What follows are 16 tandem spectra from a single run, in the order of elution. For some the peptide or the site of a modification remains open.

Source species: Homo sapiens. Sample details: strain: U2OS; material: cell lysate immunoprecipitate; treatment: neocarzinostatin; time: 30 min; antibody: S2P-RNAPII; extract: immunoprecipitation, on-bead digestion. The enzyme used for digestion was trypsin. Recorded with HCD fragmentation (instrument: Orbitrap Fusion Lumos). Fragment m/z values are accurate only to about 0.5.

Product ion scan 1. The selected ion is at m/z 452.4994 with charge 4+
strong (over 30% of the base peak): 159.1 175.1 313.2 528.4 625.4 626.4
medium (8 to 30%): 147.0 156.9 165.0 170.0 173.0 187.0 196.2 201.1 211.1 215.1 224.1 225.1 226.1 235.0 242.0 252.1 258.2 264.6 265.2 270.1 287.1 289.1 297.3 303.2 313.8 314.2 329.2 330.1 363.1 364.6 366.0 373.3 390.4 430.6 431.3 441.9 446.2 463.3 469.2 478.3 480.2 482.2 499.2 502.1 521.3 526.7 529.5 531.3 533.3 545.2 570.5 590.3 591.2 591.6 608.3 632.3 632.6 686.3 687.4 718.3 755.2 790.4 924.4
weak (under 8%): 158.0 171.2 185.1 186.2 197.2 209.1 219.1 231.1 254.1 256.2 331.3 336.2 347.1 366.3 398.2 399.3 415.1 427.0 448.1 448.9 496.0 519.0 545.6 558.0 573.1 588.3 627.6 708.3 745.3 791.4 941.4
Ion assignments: 175.1 is y(1) | 303.2 is y(2) | 526.7 is y(8)++ | 591.6 is y(9)++ | 270.1 is b(2) | 625.4 is b(5) | 313.2 is b(5)++ | 626.4 is b(5) iso1
Ranking:
1. RIRQAEEQIEHLQR via the M+1 peak	confident, 98%
Molecular formula: C75H128N28O24
Organism: Homo sapiens

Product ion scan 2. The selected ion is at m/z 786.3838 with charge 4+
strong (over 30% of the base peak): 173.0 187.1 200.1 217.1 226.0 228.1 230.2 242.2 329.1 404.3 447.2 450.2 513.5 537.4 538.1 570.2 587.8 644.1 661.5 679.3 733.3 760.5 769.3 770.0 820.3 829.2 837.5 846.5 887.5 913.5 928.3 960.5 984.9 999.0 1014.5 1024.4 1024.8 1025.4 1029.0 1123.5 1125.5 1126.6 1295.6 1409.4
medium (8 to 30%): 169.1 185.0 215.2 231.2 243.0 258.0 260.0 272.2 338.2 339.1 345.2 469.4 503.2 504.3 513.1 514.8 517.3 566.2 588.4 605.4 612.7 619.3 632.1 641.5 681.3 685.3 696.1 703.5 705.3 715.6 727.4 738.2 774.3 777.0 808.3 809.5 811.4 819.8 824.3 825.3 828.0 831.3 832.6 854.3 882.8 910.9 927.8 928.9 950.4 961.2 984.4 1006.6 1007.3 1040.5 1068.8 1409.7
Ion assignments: 447.2 is y(4) | 679.3 is y(6) | 808.3 is y(7) | 469.4 is y(8)++ | 1024.4 is y(9) | 1123.5 is y(10) | 1295.6 is y(12) | 1409.7 is y(13) | 705.3 is y(13)++ | 769.3 is y(14)++ | 513.5 is y(14)+++ | 820.3 is y(15)++ | 928.3 is y(17)++ | 984.9 is y(18)++ | 228.1 is b(2) | 503.2 is b(4) | 846.5 is b(8) | 960.5 is b(9) | 537.4 is b(10)++ | 587.8 is b(11)++ | 338.2 is b(3)-H2O | 200.1 is a(2)
Ranking:
1. NLKFQGASNLTLSETQNGDVSEETMGSRK via the M+1 peak	confident, 98%
Molecular formula: C129H213N39O50S
Organism: Homo sapiens

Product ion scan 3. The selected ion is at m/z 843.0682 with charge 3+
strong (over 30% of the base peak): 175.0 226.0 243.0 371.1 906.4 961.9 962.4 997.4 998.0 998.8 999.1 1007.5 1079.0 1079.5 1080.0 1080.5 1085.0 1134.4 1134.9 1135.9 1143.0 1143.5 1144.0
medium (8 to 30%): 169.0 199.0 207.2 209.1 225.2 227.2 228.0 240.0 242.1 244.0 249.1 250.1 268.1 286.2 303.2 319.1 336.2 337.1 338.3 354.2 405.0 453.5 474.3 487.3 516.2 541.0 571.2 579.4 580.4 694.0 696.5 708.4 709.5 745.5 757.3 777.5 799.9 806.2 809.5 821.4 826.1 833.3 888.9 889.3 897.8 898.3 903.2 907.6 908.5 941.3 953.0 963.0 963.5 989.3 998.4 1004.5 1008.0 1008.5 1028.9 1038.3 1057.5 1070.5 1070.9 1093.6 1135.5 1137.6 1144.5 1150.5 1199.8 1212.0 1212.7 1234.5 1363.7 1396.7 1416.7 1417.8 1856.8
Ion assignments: 175.0 is y(1) | 579.4 is y(4) | 708.4 is y(5) | 809.5 is y(6) | 906.4 is y(7) | 1007.5 is y(8) | 1396.7 is y(11) | 833.3 is y(13)++ | 962.4 is y(15)++ | 997.4 is y(16)++ | 1079.5 is y(17)++ | 1143.5 is y(18)++ | 243.0 is b(2) | 371.1 is b(3) | 696.5 is b(11)++ | 226.0 is b(2)-NH3 | 516.2 is b(4)-H2O | 303.2 is y(2) or b(5)++ | 709.5 is y(5) iso1
Ranking:
1. NQQYAEQLRMEETPTEYLQR	confident, 99%
Molecular formula: C107H167N31O38S
Organism: Homo sapiens

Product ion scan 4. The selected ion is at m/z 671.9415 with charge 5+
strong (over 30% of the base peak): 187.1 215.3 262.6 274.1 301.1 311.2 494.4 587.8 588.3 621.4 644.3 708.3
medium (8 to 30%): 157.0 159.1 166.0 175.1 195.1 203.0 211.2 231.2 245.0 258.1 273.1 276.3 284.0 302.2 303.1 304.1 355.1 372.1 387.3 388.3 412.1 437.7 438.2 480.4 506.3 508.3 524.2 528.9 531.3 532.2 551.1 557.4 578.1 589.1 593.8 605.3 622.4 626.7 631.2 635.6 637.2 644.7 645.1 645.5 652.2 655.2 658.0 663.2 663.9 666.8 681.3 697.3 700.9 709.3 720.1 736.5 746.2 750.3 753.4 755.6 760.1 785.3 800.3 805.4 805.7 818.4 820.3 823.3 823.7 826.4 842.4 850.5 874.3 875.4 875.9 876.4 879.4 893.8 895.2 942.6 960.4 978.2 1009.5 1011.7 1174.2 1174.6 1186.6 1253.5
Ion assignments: 175.1 is y(1) | 274.1 is y(2) | 387.3 is y(3) | 524.2 is y(4) | 262.6 is y(4)++ | 621.4 is y(5) | 311.2 is y(5)++ | 708.3 is y(6) | 823.3 is y(7) | 1009.5 is y(8) | 1253.5 is y(10) | 942.6 is y(15)++ | 301.1 is b(2) | 438.2 is b(3) | 531.3 is b(9)++ | 1174.6 is b(10) | 587.8 is b(10)++ | 644.3 is b(11)++ | 700.9 is b(12)++ | 736.5 is b(13)++ | 157.0 is y(1)-H2O | 506.3 is y(4)-H2O | 805.4 is y(7)-H2O | 818.4 is b(7)-H2O | 273.1 is a(2) | 978.2 is y(16)++ or b(17)-H2O++ | 159.1 is Imm-W | 622.4 is y(5) iso1
Ranking:
1. YHHGNRAPQLLIAPFKEEDEWDSPHIVR via the M+1 peak	confident, 99%
Molecular formula: C152H224N44O43
Organism: Homo sapiens

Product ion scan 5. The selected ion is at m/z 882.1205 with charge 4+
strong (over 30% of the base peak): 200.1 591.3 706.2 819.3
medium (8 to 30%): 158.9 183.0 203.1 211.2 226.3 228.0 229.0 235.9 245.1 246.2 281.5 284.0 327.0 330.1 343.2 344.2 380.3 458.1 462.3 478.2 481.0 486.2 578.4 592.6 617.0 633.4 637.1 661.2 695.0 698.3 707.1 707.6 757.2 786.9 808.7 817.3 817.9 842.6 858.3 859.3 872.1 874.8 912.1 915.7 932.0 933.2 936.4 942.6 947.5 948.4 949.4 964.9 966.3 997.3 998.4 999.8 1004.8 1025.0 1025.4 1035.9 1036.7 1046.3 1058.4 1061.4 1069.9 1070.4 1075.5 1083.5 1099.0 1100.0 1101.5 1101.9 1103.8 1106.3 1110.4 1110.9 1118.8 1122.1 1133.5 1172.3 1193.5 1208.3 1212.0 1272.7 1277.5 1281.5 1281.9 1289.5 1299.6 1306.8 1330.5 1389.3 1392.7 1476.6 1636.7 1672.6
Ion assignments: 246.2 is y(2) | 462.3 is y(4) | 591.3 is y(5) | 706.2 is y(6) | 819.3 is y(7) | 947.5 is y(8) | 1306.8 is y(11) | 228.0 is b(2) | 343.2 is b(3) | 458.1 is b(4) | 1046.3 is b(18)++ | 211.2 is b(2)-NH3 | 858.3 is b(8)-NH3 | 200.1 is a(2) | 1289.5 is b(22)++ or y(11)-NH3 | 707.1 is y(6) iso1 | 948.4 is y(8) iso1
Ranking:
1. NIDDASQMDLFHRDSDDDQTEEQLDESEAR via the M+1 peak	probable, 85%
2. NIDDASQMDLFHRDSDDDQ[Deamidated]TEEQLDESEAR	unlikely, 5%
Deamidation and a 13C precursor both add about 1 Da.
Molecular formula: C140H214N42O63S
Organism: Homo sapiens

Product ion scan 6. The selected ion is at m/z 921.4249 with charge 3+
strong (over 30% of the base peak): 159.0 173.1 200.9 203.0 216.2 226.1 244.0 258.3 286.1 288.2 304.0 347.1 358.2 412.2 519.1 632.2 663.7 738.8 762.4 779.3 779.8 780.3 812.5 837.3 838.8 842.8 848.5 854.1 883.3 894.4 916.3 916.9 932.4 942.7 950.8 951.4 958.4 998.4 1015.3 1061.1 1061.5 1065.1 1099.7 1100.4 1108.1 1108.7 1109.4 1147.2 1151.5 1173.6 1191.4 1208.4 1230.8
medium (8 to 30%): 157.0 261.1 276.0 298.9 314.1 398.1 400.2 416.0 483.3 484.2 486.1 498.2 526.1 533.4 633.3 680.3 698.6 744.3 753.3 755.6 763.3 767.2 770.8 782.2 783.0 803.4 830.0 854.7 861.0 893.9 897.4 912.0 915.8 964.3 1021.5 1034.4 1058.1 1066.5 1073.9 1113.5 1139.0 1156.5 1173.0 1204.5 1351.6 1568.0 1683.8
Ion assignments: 276.0 is y(2) | 347.1 is y(3) | 519.1 is y(5) | 762.4 is y(7) | 932.4 is y(9) | 1061.5 is y(10) | 779.8 is y(14)++ | 837.3 is y(15)++ | 894.4 is y(16)++ | 958.4 is y(17)++ | 1015.3 is y(18)++ | 1108.7 is y(19)++ | 1173.0 is y(20)++ | 854.1 is y(22)+++ | 203.0 is b(2) | 304.0 is b(3) | 1204.5 is b(10) | 738.8 is b(12)++ | 916.3 is b(15)++ | 951.4 is b(16)++ | 1208.4 is b(21)++ | 744.3 is y(7)-H2O | 1156.5 is y(11)-H2O | 770.8 is y(14)-H2O++ | 400.2 is b(4)-H2O | 1113.5 is b(19)-H2O++ | 159.0 is Imm-W | 763.3 is y(7) iso1
Ranking:
1. SDTNEWNKNDDRLLQ[Deamidated]AVENGDAEK	probable, 85%
2. SDTNEWN[Deamidated]KNDDRLLQAVENGDAEK	unlikely, 5%
The peaks do not settle the modification site.
Molecular formula: C113H176N34O47
Organism: Homo sapiens

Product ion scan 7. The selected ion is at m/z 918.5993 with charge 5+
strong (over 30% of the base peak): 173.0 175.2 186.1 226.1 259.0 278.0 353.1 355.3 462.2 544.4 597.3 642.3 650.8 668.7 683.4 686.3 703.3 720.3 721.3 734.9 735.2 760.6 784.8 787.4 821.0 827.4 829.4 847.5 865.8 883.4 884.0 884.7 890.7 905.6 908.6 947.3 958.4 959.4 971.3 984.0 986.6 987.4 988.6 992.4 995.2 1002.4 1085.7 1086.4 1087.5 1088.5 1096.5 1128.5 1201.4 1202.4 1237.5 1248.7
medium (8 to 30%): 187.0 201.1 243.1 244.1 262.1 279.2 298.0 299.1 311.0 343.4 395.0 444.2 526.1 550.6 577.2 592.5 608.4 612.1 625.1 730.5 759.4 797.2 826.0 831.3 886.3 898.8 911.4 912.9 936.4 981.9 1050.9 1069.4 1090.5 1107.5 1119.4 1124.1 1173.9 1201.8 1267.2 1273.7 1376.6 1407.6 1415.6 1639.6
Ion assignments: 278.0 is y(2) | 720.3 is y(6) | 986.6 is y(8) | 1085.7 is y(9) | 1248.7 is y(10) | 625.1 is y(10)++ | 243.1 is b(4)++ | 829.4 is b(7) | 958.4 is b(8) | 544.4 is b(9)++ | 650.8 is b(11)++ | 1173.9 is b(19)++ | 1069.4 is b(9)-H2O | 1201.4 is b(10) or b(30)+++ | 959.4 is b(8) iso1 | 987.4 is y(8) iso1
Ranking:
1. ERTPESEEENVEWETNRDDSDNGDINYDYVHELSLEMK via the M+2 peak	likely, 80%
2. ERTPESEEENVEWETNRDDSDN[Deamidated]GDINYDYVHELSLEMK via the M+1 peak	unlikely, 5%
Deamidation and a 13C precursor both add about 1 Da.
Organism: Homo sapiens

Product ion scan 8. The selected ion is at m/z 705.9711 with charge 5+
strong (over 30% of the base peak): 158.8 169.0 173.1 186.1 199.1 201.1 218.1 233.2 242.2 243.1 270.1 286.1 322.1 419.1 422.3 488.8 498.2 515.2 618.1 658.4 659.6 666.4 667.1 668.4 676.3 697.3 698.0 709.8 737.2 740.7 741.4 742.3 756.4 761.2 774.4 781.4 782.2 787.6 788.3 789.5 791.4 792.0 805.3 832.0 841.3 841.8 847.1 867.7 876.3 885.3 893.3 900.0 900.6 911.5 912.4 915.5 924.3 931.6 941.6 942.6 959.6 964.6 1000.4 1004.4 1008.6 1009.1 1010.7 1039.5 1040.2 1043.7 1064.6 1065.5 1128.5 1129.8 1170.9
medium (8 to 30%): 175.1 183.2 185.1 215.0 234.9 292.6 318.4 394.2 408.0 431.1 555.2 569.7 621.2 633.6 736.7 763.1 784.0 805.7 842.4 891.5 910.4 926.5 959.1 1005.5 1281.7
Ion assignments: 218.1 is y(2) | 787.6 is y(7) | 394.2 is y(7)++ | 926.5 is y(17)++ | 1040.2 is y(19)++ | 186.1 is b(2) | 515.2 is b(5) | 774.4 is b(7)
Ranking:
1. QGTPMC[Carbamidomethyl]VPSKNFVDIGIVTSIEINHKQVDVAK via the M+1 peak	possible, 60%
2. QGTPMC[Carbamidomethyl]VPSKNFVDIGIVTSIEIN[Deamidated]HKQVDVAK	possible, 40%
Deamidation and a 13C precursor both add about 1 Da.
Organism: Homo sapiens

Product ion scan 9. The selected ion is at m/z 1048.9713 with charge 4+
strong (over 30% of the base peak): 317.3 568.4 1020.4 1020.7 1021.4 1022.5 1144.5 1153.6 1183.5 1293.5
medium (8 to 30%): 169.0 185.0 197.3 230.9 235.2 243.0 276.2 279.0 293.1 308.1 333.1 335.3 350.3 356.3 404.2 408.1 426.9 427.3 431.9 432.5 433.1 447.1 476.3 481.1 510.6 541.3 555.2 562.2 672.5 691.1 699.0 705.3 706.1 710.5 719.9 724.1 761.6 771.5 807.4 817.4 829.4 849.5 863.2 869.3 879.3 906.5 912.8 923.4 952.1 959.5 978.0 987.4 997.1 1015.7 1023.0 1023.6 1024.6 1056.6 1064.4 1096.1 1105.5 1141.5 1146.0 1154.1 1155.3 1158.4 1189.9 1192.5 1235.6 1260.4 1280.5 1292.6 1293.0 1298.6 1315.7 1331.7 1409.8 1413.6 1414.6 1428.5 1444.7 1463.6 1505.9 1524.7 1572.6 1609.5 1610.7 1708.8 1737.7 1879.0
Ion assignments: 276.2 is y(2) | 672.5 is b(6) | 771.5 is b(7) | 1153.6 is b(10) | 959.5 is y(8)-NH3 | 308.1 is b(3)-NH3 | 568.4 is b(5)-NH3 or b(10)-H2O++ | 1292.6 is y(20)++ or b(21)++ | 1609.5 is y(13) or b(26)++
Ranking:
1. LPNFLSVEPRPFDPQYYEDEFEDEEMLDEEGR[Deamidated]TR	unlikely, 35%

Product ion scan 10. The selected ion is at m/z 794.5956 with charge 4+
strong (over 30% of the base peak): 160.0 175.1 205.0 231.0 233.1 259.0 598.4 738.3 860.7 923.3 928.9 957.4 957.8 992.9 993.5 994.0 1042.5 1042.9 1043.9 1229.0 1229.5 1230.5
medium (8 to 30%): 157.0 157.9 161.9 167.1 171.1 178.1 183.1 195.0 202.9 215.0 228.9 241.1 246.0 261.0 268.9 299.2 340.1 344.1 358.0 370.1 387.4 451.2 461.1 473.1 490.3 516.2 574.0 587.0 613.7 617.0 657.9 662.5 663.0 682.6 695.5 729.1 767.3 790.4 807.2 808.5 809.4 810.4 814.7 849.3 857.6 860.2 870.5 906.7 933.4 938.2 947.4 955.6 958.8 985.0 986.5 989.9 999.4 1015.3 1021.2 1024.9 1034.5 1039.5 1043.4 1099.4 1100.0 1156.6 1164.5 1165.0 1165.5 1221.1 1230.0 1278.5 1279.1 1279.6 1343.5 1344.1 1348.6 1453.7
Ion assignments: 175.1 is y(1) | 387.4 is y(3) | 516.2 is y(4) | 259.0 is y(4)++ | 808.5 is y(6) | 598.4 is y(9)++ | 1453.7 is y(12) | 860.7 is y(14)++ | 928.9 is y(15)++ | 957.8 is y(16)++ | 992.9 is y(17)++ | 1042.9 is y(18)++ | 695.5 is y(18)+++ | 1165.0 is y(20)++ | 1229.0 is y(21)++ | 1278.5 is y(22)++ | 1343.5 is y(23)++ | 233.1 is b(2) | 729.1 is b(13)++ | 157.0 is y(1)-H2O | 1348.6 is y(11)-H2O | 215.0 is b(2)-H2O | 344.1 is b(3)-H2O | 473.1 is b(4)-H2O | 205.0 is a(2)
Ranking:
1. MTEEEVEMLVAGHEDSNGC[Carbamidomethyl]INYEELVR with a sodium ion in place of a proton (+21.982 Da) (unlocalised)	probable, 90%
Organism: Homo sapiens

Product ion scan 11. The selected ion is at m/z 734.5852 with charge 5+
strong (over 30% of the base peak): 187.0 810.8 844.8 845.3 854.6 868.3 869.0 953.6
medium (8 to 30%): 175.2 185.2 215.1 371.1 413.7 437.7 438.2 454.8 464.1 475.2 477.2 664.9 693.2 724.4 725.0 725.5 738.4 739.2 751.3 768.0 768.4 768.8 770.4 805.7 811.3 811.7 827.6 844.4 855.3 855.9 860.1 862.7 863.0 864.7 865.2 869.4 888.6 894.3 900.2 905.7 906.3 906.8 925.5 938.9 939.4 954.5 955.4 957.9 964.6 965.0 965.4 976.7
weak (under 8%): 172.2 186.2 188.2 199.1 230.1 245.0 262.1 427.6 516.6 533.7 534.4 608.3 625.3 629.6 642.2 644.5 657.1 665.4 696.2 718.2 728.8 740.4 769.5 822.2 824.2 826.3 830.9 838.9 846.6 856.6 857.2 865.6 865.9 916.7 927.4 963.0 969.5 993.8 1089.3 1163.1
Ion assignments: 175.2 is y(1) | 475.2 is y(4) | 964.6 is y(17)++ | 768.4 is y(20)+++ | 810.8 is y(21)+++ | 844.8 is y(22)+++ | 868.3 is y(23)+++ | 215.1 is b(2) | 854.6 is b(8) | 953.6 is b(9) | 477.2 is b(9)++ | 738.4 is b(20)+++ | 187.0 is a(2) | 724.4 is b(7)-NH3 or y(19)+++ | 954.5 is b(9) iso1
Ranking:
1. DVDGRTPLVLATQMSRPTIC[Carbamidomethyl]QLLIDRGADVNSR via the M+1 peak	confident, 98%
Molecular formula: C153H263N49O51S2
Organism: Homo sapiens

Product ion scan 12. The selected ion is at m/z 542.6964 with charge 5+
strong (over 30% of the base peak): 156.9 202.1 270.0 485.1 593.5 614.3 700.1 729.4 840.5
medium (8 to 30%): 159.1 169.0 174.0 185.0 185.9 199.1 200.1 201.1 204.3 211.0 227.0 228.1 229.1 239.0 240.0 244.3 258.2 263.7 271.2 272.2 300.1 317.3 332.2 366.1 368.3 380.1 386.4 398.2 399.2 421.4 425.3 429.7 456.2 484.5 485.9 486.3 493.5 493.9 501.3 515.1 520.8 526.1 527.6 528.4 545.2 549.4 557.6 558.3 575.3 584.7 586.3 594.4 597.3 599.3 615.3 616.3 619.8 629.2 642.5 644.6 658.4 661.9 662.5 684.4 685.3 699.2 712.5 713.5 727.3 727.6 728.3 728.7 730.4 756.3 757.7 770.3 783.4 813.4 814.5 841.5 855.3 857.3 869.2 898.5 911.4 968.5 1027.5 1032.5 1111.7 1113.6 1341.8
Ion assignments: 456.2 is y(4) | 614.3 is y(6) | 1113.6 is y(10) | 813.4 is b(7) | 1111.7 is b(11) | 597.3 is y(6)-NH3 | 699.2 is b(6) or b(19)+++ | 615.3 is y(6) iso1
Ranking:
1. LVLC[Carbamidomethyl]GRNGGALEELIRELTASHATK via the M+1 peak	likely, 65%

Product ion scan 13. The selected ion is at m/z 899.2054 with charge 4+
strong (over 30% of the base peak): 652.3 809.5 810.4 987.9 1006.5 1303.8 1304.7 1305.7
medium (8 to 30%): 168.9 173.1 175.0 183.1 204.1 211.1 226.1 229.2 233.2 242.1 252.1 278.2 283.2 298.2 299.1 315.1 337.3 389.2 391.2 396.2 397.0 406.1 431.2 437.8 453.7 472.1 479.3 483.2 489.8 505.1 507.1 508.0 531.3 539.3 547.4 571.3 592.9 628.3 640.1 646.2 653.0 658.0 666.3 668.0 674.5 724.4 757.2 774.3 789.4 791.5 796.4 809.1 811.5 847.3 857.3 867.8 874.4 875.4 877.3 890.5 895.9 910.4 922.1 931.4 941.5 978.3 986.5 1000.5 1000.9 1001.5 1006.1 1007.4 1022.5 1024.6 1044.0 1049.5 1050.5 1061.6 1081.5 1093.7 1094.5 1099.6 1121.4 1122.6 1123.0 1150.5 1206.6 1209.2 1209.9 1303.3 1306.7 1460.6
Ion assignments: 175.0 is y(1) | 505.1 is y(4) | 796.4 is y(6) | 1006.5 is y(8) | 547.4 is y(9)++ | 1206.6 is y(10) | 1303.8 is y(11) | 652.3 is y(11)++ | 1122.6 is y(19)++ | 809.5 is b(7) | 453.7 is b(8)++ | 987.9 is b(18)++ | 1007.4 is y(8) iso1 | 1304.7 is y(11) iso1
Ranking:
1. HKSDVEIPATVTAFSFEDDTVPLSPLKYMAQR via the M+1 peak	confident, 98%
Molecular formula: C161H250N40O51S
Organism: Homo sapiens

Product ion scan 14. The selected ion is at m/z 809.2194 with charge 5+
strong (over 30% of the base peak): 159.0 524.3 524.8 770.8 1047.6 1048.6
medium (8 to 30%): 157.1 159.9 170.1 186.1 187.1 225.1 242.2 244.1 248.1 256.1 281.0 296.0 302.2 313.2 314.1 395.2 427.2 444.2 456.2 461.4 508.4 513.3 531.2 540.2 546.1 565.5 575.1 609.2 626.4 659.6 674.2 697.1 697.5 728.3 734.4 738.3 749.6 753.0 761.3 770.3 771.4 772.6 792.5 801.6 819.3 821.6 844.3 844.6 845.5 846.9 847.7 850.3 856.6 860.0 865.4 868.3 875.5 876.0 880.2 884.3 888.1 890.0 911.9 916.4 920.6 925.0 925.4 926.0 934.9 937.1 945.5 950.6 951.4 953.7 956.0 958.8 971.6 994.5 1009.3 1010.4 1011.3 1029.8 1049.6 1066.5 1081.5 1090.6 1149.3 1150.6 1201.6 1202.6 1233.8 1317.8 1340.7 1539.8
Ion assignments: 248.1 is y(2) | 395.2 is y(3) | 508.4 is y(4) | 734.4 is y(6) | 950.6 is y(8) | 1047.6 is y(9) | 524.3 is y(9)++ | 1233.8 is y(10) | 531.2 is b(5) | 575.1 is b(11)++ | 1539.8 is b(14) | 770.8 is b(14)++ | 925.0 is b(17)++ | 1340.7 is b(25)++ | 845.5 is y(7)-H2O | 456.2 is b(4)-H2O | 875.5 is b(8)-H2O | 738.3 is b(7)-H2O or y(12)++ | 159.0 is Imm-W | 1048.6 is y(9) iso1
Ranking:
1. ESQEGPKHPTGPFFPVLSKDESTALQWPSELLIFTK via the M+1 peak	probable, 90%
Molecular formula: C187H282N44O56
Organism: Homo sapiens

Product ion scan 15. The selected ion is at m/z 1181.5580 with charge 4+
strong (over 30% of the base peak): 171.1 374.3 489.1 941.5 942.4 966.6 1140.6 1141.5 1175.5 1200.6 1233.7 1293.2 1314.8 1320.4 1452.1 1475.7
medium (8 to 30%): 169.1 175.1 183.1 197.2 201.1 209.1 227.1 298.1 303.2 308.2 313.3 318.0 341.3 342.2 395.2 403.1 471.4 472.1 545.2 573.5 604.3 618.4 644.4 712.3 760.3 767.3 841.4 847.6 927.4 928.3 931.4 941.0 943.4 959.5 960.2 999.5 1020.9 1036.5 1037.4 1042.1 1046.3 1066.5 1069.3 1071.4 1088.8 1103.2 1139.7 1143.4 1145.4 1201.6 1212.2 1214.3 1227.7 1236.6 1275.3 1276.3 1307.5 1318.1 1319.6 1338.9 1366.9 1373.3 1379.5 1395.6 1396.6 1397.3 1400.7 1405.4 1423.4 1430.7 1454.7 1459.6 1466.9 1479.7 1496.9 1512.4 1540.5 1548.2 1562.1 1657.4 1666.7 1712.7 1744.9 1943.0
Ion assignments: 175.1 is y(1) | 303.2 is y(2) | 374.3 is y(3) | 489.1 is y(4) | 604.3 is y(5) | 959.5 is y(8) | 1200.6 is y(10) | 209.1 is b(2) | 308.2 is b(3) | 471.4 is b(4) | 760.3 is b(6) | 931.4 is b(8) | 1046.3 is b(9) | 1145.4 is b(10) | 573.5 is b(10)++ | 1423.4 is b(12) | 712.3 is b(12)++ | 941.0 is b(16)++ | 472.1 is y(4)-NH3 | 1395.6 is a(12) | 1201.6 is y(10) iso1
Ranking:
1. AHVYC[Carbamidomethyl]EGNDVYDVMLNQTNLQFNNNKYYLIQLLEDDAQR via the M+2 peak	likely, 80%

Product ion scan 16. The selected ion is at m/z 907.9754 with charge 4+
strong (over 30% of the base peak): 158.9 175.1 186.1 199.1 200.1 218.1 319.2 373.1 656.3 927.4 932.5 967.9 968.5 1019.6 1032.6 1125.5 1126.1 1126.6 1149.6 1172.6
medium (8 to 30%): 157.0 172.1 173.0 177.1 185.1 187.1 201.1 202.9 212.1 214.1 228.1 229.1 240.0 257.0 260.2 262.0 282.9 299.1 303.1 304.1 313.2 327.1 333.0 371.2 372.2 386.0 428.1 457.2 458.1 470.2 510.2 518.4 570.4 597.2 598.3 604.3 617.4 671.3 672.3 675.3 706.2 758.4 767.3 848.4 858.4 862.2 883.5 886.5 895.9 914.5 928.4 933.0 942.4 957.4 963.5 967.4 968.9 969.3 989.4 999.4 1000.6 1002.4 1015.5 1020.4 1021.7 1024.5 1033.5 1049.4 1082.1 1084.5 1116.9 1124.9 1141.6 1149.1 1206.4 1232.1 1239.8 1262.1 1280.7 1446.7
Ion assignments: 218.1 is y(2) | 319.2 is y(3) | 597.2 is y(5) | 299.1 is y(5)++ | 767.3 is y(7) | 914.5 is y(8) | 968.5 is y(17)++ | 1032.6 is y(18)++ | 1082.1 is y(19)++ | 1125.5 is y(20)++ | 932.5 is y(25)+++ | 260.2 is b(3) | 373.1 is b(4) | 671.3 is b(7) | 1019.6 is b(10) | 1280.7 is b(12) | 848.4 is b(16)++ | 933.0 is b(18)++ | 989.4 is b(19)++ | 200.1 is y(2)-H2O | 185.1 is b(2)-H2O | 175.1 is a(2) | 1232.1 is y(22)++ or b(23)-H2O++ | 1020.4 is b(10) iso1
Ranking:
1. SDGIKGLYQGFNVSVQ[Deamidated]GIIIYRAAYFGIYDTAK	unlikely, 35%
2. SDGIKGLYQGFNVSVQGIIIYR[Deamidated]AAYFGIYDTAK	unlikely, 20%
The peaks do not settle the modification site.